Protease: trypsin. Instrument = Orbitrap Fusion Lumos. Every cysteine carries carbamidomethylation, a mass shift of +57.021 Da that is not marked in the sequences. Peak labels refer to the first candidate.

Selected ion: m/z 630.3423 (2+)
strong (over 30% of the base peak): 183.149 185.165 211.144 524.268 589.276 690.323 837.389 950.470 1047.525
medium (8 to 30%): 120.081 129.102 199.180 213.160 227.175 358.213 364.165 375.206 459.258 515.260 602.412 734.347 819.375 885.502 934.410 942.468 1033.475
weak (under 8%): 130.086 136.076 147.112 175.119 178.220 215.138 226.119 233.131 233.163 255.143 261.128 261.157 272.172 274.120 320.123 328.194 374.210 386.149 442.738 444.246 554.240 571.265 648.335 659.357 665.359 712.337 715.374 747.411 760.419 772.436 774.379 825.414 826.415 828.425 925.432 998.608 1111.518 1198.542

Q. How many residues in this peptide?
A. 11 residues in total.

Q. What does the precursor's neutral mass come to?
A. 1258.670 Da, which is the difference m/z − 1.00728 multiplied by 2.

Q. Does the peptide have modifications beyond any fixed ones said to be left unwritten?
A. None to report.

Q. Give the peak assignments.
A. y1+ +K = 147.112, y3+ +CG = 364.165, y5+ +PQ = 589.276, y6+ +T = 690.323, y7+ +F = 837.389, y8+ +L = 950.470, y9+ +P = 1047.525, y9++ = 524.268, b2+ +VI = 213.160, y1-H2O+ = 129.102, y1-NH3+ = 130.086, y7-H2O+ = 819.375, y9-H2O++ = 515.260, a2+ = 185.165, int. IP-CO = 183.149, int. IP = 211.144, int. PQ = 226.119, int. LF-CO = 233.163, int. LF = 261.157, int. PLF = 358.213, int. PQC = 386.149, int. PLFT = 459.258, immonium F = 120.081

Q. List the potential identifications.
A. VIPLFTPQCGK (99%)

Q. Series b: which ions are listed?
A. b2.

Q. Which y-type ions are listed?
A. y1, y3, y5, y6, y7, y8 and y9.

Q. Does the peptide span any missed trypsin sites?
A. Zero missed sites.